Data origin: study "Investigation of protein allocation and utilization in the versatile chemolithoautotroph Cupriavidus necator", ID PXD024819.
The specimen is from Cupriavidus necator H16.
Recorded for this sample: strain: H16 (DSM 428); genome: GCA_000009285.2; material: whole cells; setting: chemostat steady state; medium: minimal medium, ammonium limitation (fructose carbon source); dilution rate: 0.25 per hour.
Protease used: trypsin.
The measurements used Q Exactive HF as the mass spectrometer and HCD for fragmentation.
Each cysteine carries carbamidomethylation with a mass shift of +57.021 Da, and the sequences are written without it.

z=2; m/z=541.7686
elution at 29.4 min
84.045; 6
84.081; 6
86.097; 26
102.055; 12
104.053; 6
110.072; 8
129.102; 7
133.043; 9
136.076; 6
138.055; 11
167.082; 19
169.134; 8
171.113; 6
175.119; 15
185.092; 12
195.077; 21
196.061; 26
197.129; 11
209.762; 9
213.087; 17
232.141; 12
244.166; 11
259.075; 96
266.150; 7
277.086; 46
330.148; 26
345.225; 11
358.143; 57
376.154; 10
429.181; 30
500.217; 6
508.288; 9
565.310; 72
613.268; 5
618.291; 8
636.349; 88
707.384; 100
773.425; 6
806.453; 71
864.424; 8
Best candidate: EM(+15.99)VAAGYLGR
ID confidence: 0.99
Calculated monoisotopic mass: 1081.5226 Da | Error: +0.0 ppm | Bonds covered: 8 of 9 | Protein match: 3-Hydroxyacyl-CoA dehydrogenase (paaH1, Q0KEY8) | Order not shown by the fragments: E1-M2
Explained peaks:
84.045 → imm(E-H2O)
86.097 → imm(L/I)
102.055 → a1
104.053 → imm(M)
136.076 → imm(Y)
171.113 → internal VA
175.119 → y1
213.087 → b2-CH4SO
232.141 → y2
259.075 → b2-H2O
277.086 → b2
345.225 → y3
358.143 → b3-H2O
376.154 → b3
429.181 → b4-H2O
500.217 → b5-H2O
508.288 → y4
565.310 → y5
636.349 → y6
707.384 → y7
806.453 → y8